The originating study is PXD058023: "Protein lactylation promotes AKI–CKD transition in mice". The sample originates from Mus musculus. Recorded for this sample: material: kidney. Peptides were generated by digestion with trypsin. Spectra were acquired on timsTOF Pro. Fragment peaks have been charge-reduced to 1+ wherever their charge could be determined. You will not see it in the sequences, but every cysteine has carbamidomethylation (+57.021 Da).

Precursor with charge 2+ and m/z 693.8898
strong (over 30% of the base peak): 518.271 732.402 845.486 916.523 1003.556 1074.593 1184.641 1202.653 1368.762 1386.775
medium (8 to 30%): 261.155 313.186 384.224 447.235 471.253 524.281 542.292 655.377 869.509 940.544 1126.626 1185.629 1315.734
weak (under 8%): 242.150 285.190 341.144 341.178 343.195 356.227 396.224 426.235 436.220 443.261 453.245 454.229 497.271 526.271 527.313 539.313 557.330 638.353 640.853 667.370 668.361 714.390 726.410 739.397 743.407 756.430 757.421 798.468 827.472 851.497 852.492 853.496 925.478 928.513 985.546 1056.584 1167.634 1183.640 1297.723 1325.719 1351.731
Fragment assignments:
261.155,y3 +GGK
447.235,y4 +W
518.271,y5 +A
732.402,y6 +K[hydroxyisobutyryl]
845.486,y7 +L
916.523,y8 +A
1003.556,y9 +S
1074.593,y10 +A
1202.653,y11 +Q
1315.734,y12 +L
313.186,b3 +ALQ
384.224,b4 +A
471.253,b5 +S
542.292,b6 +A
655.377,b7 +L
869.509,b8 +K[hydroxyisobutyryl]
940.544,b9 +A
1126.626,b10 +W
1183.640,b11 +G
985.546,y9-H2O
1056.584,y10-H2O
1184.641,y11-H2O
1185.629,y11-NH3
1297.723,y12-H2O
453.245,b5-H2O
454.229,b5-NH3
524.281,b6-H2O
638.353,b7-NH3
851.497,b8-H2O
285.190,a3
356.227,a4
443.261,a5
1386.775,precursor
242.150,int LQ
343.195,int ASAL
852.492,b8-H2O+i
Best candidate: ALQASALK[hydroxyisobutyryl]AWGGK, probability 0.90
Theoretical neutral mass: 1385.7667 Da
Matched intensity: 90%
Bond coverage: 11 of 12
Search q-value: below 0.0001
Measured neutral mass: 1385.765 Da
Residues whose order the peaks leave open: G12-K13